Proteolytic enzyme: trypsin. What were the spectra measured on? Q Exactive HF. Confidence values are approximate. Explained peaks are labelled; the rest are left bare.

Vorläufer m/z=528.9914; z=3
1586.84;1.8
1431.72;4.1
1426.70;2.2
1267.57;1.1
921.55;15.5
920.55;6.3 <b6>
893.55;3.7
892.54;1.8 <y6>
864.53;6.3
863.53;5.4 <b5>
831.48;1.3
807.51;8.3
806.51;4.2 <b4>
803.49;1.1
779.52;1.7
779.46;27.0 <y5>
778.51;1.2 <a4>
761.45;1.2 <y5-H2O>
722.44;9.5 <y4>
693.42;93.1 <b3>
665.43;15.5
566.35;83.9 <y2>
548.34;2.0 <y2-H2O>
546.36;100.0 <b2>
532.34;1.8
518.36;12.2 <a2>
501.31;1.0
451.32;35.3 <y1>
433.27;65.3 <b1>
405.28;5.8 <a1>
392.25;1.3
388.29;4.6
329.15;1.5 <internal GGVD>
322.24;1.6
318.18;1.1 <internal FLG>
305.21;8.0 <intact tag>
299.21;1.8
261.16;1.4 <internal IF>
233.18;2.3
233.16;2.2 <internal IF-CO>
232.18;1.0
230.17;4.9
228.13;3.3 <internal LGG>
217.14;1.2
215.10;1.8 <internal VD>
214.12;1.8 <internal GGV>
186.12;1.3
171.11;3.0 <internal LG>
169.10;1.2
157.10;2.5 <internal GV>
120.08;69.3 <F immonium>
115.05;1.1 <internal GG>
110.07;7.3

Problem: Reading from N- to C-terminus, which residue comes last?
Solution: Lysine, written K.

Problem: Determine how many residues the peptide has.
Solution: Residue count: 9.

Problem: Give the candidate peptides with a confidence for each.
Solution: (tmtpro)-QIFLGGVDK(tmtpro)
Conf.: confident, 99%